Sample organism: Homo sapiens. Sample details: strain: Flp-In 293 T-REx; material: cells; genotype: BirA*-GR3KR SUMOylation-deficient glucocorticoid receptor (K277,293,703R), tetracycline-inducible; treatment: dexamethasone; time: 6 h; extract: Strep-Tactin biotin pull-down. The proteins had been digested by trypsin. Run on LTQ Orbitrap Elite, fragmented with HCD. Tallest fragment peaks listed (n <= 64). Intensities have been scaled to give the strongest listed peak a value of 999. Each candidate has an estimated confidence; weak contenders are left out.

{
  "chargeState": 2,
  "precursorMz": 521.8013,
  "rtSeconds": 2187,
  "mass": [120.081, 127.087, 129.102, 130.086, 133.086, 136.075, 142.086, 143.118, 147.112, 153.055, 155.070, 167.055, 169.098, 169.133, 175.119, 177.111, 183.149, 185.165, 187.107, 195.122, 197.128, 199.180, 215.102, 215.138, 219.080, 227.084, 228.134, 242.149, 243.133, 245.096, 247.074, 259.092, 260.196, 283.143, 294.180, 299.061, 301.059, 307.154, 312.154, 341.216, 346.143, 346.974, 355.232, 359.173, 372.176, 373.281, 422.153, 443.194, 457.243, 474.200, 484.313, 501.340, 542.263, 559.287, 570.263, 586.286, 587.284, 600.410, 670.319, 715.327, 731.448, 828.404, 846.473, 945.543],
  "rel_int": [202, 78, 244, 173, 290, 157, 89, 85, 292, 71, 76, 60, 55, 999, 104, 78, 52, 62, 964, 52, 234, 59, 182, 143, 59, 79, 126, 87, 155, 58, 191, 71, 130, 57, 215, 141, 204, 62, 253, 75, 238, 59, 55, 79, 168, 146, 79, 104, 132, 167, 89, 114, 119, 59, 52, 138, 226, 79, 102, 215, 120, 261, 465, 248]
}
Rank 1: PVDMVQLLK (0.99)
Elemental formula: C47H83N11O13S; Calculated mass: 1041.5893 Da; Intensity explained: 44%; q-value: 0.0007; Source protein: Msx2-interacting protein (SPEN, Q96T58); Taxon: Homo sapiens; Observed mass: 1041.588 Da; Order not fixed by the main ion series: none
Matched peaks:
ion	m/z
y1	147.112
y2	260.196
y3	373.281
y4	501.340
y5	600.410
y6	731.448
y7	846.473
y8	945.543
b2	197.128
b3	312.154
b4	443.194
b5	542.263
b6	670.319
y1-H2O	129.102
y1-NH3	130.086
y4-NH3	484.313
a2	169.133
internal-VQL	341.216
internal-VDM	346.143
internal-QLL	355.232
internal-MVQ	359.173
internal-DMVQ	474.200